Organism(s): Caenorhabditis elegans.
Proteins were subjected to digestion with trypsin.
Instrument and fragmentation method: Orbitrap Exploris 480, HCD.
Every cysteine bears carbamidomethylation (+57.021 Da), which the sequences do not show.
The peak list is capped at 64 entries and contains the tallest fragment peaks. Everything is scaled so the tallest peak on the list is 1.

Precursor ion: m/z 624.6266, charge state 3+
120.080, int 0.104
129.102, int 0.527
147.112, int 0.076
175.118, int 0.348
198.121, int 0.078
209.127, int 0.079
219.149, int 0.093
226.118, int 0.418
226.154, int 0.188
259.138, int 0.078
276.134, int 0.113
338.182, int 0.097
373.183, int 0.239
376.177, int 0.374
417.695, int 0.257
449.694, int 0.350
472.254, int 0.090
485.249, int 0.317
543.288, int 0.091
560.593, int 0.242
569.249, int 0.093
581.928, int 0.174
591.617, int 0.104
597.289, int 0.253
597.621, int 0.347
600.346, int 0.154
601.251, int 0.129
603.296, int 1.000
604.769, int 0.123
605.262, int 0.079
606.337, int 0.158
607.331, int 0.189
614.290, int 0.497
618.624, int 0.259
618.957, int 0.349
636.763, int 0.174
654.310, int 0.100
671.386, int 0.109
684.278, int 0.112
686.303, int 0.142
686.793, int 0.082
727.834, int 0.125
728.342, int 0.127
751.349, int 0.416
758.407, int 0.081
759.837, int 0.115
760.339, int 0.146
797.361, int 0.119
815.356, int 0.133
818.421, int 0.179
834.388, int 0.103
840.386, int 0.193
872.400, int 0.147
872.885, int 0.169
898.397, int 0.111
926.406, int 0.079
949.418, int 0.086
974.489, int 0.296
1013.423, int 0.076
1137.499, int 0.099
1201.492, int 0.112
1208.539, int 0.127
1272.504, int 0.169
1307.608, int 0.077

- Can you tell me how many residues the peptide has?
  15 residues in total.

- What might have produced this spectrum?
  #1 KPQFVASTDM[+15.9949]HEFYR (secure, 99%)

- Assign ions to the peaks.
  603.296 → prec-CH4SO+++
614.290 → y4
226.118 → PQ internal
751.349 → y5
376.177 → y5++
449.694 → y6++
618.957 → prec-NH3+++
175.118 → y1
485.249 → y3
974.489 → b9
618.624 → prec-H2O+++
417.695 → y6-CH4SO++
373.183 → PQF internal
840.386 → b14-H2O++
226.154 → b2
636.763 → y10++
581.928 → y14+++
600.346 → b5
872.400 → y14++
760.339 → y12++ M+1
686.303 → y11++
815.356 → y13-NH3++
601.251 → y9++
727.834 → y12-CH4SO++
604.769 → y10-CH4SO++
759.837 → y12++
276.134 → QF internal
1201.492 → y9
898.397 → y6
671.386 → b6
120.080 → immonium F
834.388 → y6-CH4SO
1137.499 → y9-CH4SO
338.182 → y2
569.249 → y9-CH4SO++
543.288 → PQFVA internal
472.254 → PQFV internal
949.418 → y7-CH4SO
758.407 → b7
209.127 → b2-NH3
198.121 → PQ-CO internal
1013.423 → y7